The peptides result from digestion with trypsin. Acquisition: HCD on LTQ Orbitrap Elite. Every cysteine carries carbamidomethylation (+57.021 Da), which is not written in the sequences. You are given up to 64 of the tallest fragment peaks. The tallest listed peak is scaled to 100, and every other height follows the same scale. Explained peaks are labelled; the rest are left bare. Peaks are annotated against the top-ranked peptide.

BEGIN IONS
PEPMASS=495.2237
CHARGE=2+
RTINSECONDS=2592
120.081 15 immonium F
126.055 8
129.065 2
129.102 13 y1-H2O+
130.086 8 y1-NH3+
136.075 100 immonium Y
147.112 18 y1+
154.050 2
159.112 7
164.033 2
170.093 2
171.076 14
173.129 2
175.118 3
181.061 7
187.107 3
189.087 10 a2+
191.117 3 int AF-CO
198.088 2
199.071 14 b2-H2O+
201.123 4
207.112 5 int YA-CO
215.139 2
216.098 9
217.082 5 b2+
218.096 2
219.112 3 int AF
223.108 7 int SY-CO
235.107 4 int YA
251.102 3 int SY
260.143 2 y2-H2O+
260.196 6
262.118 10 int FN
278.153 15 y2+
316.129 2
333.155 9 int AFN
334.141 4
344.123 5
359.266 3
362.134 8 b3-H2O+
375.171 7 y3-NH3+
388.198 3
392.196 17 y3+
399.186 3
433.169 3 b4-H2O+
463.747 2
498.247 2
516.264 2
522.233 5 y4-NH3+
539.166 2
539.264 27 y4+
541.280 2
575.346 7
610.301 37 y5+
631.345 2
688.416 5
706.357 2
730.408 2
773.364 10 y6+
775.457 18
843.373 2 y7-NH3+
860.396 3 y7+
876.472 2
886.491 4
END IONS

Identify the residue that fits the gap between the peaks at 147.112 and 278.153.
Difference 131.041, in line with methionine (M) (residue mass 131.040).

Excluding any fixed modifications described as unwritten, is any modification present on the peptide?
No.

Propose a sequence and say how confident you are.
ESYAFNMK
ID confidence: near certain, 99%

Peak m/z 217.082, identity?
The identity of the m/z 217.082 peak is b2+: the first 2 residues (ES), charge 1+.